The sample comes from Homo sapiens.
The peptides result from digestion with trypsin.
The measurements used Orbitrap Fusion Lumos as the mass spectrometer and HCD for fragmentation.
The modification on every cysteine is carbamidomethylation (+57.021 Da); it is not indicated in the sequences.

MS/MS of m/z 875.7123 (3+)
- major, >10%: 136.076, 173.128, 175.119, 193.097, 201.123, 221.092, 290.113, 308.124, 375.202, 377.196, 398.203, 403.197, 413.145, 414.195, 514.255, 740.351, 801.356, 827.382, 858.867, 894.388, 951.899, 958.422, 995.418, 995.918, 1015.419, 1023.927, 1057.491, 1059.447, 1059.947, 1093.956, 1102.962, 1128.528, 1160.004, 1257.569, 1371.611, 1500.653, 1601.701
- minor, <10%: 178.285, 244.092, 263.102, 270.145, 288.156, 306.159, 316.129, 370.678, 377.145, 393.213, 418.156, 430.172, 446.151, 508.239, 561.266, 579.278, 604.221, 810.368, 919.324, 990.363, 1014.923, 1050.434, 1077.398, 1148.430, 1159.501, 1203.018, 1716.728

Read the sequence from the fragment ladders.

The precursor at m/z 875.7123, charge 3+, has a neutral mass of 2624.115 Da.

y series | from C-terminus | start H2O + H+ (19.018):
y1 175.119: +156.101 = R
y2 306.159: +131.040 = M
y3 377.196: +71.037 = A
y4 514.255: +137.059 = H
y6 740.351: +226.096 = a gap (could be E + P, in either order)
y7 827.382: +87.031 = S
y8 958.422: +131.040 = M
y9 1057.491: +99.069 = V
y10 1128.528: +71.037 = A
y11 1257.569: +129.041 = E
y12 1371.611: +114.042 = N
y13 1500.653: +129.042 = E
y14 1601.701: +101.048 = T
y15 1716.728: +115.027 = D
Final y -> MH+: 908.39 = an unread stretch

b ladder as read from the N-terminus, with a proton (1.007) as the base:
b2 221.092: +220.085 = a gap (could be G + Y, in either order)
b3 308.124: +87.032 = S
b5 508.239: +200.115 = a gap (could be L/I + S, or T + V, in either order)
b6 579.278: +71.039 = A

From b 579.278, y 1716.728 and the neutral mass: 330.12 = an unread stretch

Sequence with mass gaps: <220.085>S<200.115>A<330.12>DTENEAVMS<226.096>HAMR.

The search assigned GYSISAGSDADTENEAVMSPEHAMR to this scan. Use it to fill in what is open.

220.085 Da is GY, whose residues add up to 220.085.
200.115 Da is IS, whose residues add up to 200.116.
330.12 Da is GSDA, whose residues add up to 330.118.
226.096 Da is PE, whose residues add up to 226.095.
Its calculated mass is 2624.112 Da, and the precursor gives 2624.115.

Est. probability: 99%
Marked peaks: [(136.076, "immonium Y"), (173.128, "int(SI-CO)"), (175.119, "y1"), (193.097, "a2"), (201.123, "int(SI)"), (221.092, "b2"), (244.092, "int(EN)"), (270.145, "int(SIS-H2O)"), (288.156, "int(SIS)"), (290.113, "b3-H2O"), (306.159, "y2"), (308.124, "b3"), (316.129, "int(MSP)"), (370.678, "y6++"), (377.196, "y3"), (403.197, "b4-H2O"), (414.195, "y7++"), (508.239, "b5"), (514.255, "y4"), (561.266, "b6-H2O"), (579.278, "b6"), (740.351, "y6"), (801.356, "y14++"), (827.382, "y7"), (858.867, "y15++"), (894.388, "y16++"), (951.899, "y17++"), (958.422, "y8"), (995.418, "y18++"), (995.918, "y18++ isotope"), (1014.923, "y19-H2O++"), (1015.419, "y19-NH3++"), (1023.927, "y19++"), (1050.434, "y20-H2O++"), (1057.491, "y9"), (1059.447, "y20++"), (1059.947, "y20++ isotope"), (1093.956, "y21-H2O++"), (1102.962, "y21++"), (1128.528, "y10"), (1159.501, "y22++"), (1160.004, "y22++ isotope"), (1203.018, "y23++"), (1257.569, "y11"), (1371.611, "y12"), (1500.653, "y13"), (1601.701, "y14"), (1716.728, "y15")]